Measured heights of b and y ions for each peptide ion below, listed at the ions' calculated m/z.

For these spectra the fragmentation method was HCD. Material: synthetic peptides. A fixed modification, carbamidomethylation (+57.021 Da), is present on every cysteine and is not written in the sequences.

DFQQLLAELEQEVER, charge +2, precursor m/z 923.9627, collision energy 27
175.119 9.8 (y1)
263.103 8.3 (b2)
304.162 8.3 (y2)
391.161 14.0 (b3)
403.230 8.9 (y3)
519.220 25.7 (b4)
532.273 8.9 (y4)
632.304 41.2 (b5)
660.331 14.1 (y5)
745.388 20.7 (b6)
789.374 39.4 (y6)
816.425 11.4 (b7)
902.458 45.3 (y7)
945.468 8.4 (b8)
1031.500 36.1 (y8)
1102.537 100.0 (y9)
1187.594 5.4 (b10)
1215.622 90.9 (y10)
1328.706 25.9 (y11)
1456.764 11.1 (y12)

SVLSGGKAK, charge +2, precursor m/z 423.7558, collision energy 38
147.113 69.1 (y1)
187.108 77.7 (b2)
218.150 23.4 (y2)
346.245 13.2 (y3)
403.266 9.2 (y4)
460.288 42.3 (y5)
547.320 100.0 (y6)
660.404 65.1 (y7)

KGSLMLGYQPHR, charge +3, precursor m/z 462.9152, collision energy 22
175.119 7.0 (y1)
186.124 0.5 (b2)
205.119 16.1 (y3²⁺)
269.148 2.5 (y4²⁺)
312.178 2.6 (y2)
315.686 1.0 (b6²⁺)
344.197 4.0 (b7²⁺)
350.680 4.6 (y5²⁺)
379.191 7.8 (y6²⁺)
386.240 4.4 (b4)
409.231 100.0 (y3)
425.728 5.3 (b8²⁺)
435.733 3.9 (y7²⁺)
489.758 3.0 (b9²⁺)
501.253 3.2 (y8²⁺)
517.280 18.0 (b5)
537.289 18.0 (y4)
538.284 5.0 (b10²⁺)
606.813 1.9 (b11²⁺)
629.822 10.4 (y11²⁺)
687.386 38.8 (b7)
700.353 5.0 (y5)
757.374 15.5 (y6)
850.449 23.7 (b8)
870.458 3.5 (y7)
978.508 5.8 (b9)

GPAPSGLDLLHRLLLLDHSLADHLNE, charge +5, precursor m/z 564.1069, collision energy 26
148.060 6.7 (y1)
155.081 100.0 (b2)
226.119 62.0 (b3)
262.103 26.8 (y2)
375.187 4.2 (y3)
410.203 4.9 (b5)
467.225 15.3 (b6)
518.246 7.8 (y9²⁺)
580.309 4.1 (b7)
594.681 10.3 (b17³⁺)
632.674 20.5 (y16³⁺)
640.367 9.2 (b18³⁺)
669.378 3.6 (b19³⁺)
670.369 17.4 (y17³⁺)
688.844 4.0 (y12²⁺)
695.336 8.8 (b8)
698.310 13.7 (y6)
708.064 15.7 (y18³⁺)
730.751 12.4 (b21³⁺)
746.406 22.4 (y19³⁺)
784.101 8.1 (y20³⁺)
803.108 20.9 (y21³⁺)
808.420 4.7 (b9)
811.394 10.3 (y7)
832.119 34.6 (y22³⁺)
864.470 5.0 (y23³⁺)
898.427 8.9 (y8)

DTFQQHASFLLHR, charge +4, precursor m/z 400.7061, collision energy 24
156.593 9.1 (y2²⁺)
175.119 21.4 (y1)
213.135 14.0 (y3²⁺)
217.082 32.6 (b2)
269.677 12.4 (y4²⁺)
312.178 70.2 (y2)
327.519 6.0 (y8³⁺)
343.211 8.7 (y5²⁺)
370.205 1.8 (y9³⁺)
386.727 9.0 (y6²⁺)
412.891 19.1 (y10³⁺)
414.685 2.6 (b7²⁺)
422.245 20.4 (y7²⁺)
425.262 100.0 (y3)
461.914 94.6 (y11³⁺)
490.775 36.9 (y8²⁺)
538.346 37.1 (y4)
554.804 21.1 (y9²⁺)
618.833 17.0 (y10²⁺)
685.414 17.8 (y5)
692.368 3.2 (y11²⁺)
772.446 24.7 (y6)
828.363 5.4 (b7)
843.484 15.1 (y7)
980.542 3.5 (y8)
1062.464 1.7 (b9)